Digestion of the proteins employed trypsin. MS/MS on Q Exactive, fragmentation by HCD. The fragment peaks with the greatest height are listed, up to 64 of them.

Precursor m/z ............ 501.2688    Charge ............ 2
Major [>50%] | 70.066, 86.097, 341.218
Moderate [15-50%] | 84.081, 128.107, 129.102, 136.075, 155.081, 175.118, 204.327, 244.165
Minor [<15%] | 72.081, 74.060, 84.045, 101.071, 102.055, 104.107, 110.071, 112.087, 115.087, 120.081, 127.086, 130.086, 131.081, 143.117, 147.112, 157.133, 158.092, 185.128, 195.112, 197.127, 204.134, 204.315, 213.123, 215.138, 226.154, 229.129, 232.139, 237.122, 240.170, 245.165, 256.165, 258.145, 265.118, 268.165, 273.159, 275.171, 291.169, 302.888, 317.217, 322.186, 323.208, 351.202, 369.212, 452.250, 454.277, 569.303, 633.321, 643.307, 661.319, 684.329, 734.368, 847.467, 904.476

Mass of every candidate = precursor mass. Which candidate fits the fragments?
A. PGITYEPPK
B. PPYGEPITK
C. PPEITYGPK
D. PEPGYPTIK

A
Count the b and y ions that match: 10 for A, 3 for B, 4 for C and 2 for D.

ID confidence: 99%
Peak annotations: 70.066 imm P | 74.060 imm T | 84.045 imm E-H2O | 84.081 imm K-NH3 | 86.097 imm L/I | 102.055 imm E | 127.086 a2 | 129.102 y1-H2O | 130.086 y1-NH3 | 136.075 imm Y | 147.112 y1 | 155.081 b2 | 195.112 int PP | 197.127 int IT-H2O | 215.138 int IT | 226.154 y2-H2O | 237.122 int TY-CO | 240.170 a3 | 244.165 y2 | 265.118 int TY | 268.165 b3 | 323.208 y3-H2O | 341.218 y3 | 351.202 b4-H2O | 369.212 b4 | 452.250 y4-H2O | 633.321 y5 | 643.307 b6-H2O | 661.319 b6 | 734.368 y6 | 904.476 y8